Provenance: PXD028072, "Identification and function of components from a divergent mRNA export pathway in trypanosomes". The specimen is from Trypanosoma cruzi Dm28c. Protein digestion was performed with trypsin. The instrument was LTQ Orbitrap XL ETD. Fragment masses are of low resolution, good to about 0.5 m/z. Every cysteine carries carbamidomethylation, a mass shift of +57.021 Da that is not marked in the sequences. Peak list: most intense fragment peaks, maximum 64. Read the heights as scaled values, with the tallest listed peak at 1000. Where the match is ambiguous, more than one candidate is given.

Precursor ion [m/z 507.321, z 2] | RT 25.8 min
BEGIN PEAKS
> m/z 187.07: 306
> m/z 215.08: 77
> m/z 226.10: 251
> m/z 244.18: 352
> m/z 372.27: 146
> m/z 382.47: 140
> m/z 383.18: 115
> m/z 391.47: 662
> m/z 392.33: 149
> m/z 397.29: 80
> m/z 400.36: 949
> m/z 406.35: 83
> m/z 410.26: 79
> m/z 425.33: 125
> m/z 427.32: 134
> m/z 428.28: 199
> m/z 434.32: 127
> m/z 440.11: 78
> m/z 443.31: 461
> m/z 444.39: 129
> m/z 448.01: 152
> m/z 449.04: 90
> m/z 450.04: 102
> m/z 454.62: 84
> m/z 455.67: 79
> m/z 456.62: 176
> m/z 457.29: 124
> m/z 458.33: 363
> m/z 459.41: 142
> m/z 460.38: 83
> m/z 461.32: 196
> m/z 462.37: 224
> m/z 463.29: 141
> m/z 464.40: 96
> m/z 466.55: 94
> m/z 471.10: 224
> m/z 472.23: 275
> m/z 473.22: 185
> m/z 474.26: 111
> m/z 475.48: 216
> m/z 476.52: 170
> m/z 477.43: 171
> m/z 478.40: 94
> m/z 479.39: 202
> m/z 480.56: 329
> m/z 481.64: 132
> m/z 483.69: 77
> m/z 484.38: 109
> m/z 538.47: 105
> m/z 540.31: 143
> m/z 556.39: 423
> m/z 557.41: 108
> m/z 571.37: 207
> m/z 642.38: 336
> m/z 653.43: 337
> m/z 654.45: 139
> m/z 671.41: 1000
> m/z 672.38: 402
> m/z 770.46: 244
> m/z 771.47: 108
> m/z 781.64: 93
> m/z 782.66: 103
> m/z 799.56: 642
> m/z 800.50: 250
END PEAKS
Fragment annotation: 244.18 y2 +PK, 372.27 y3 +K, 443.31 y4 +A, 556.39 y5 +L, 671.41 y6 +D, 799.56 y7 +K, 400.36 y7++, 215.08 b2 +TL, 458.33 b4 +KD, 571.37 b5 +L, 642.38 b6 +A, 770.46 b7 +K, 440.11 b4-H2O, 187.07 a2, 444.39 y4 13C, 459.41 b4 13C, 557.41 y5 13C, 672.38 y6 13C, 771.47 b7 13C, 800.50 y7 13C
ID: TLKDLAKPK
Est. probability: 99%
Other contenders: none
Theoretical neutral mass: 1012.6281 Da
Intensity explained: 49%
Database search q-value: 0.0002
Source protein: Gim5A protein (TCDM_00118, V5BTC6)
Position in protein: 72-80
Species: Trypanosoma cruzi
Residues the ladder does not order: T1-L2, P8-K9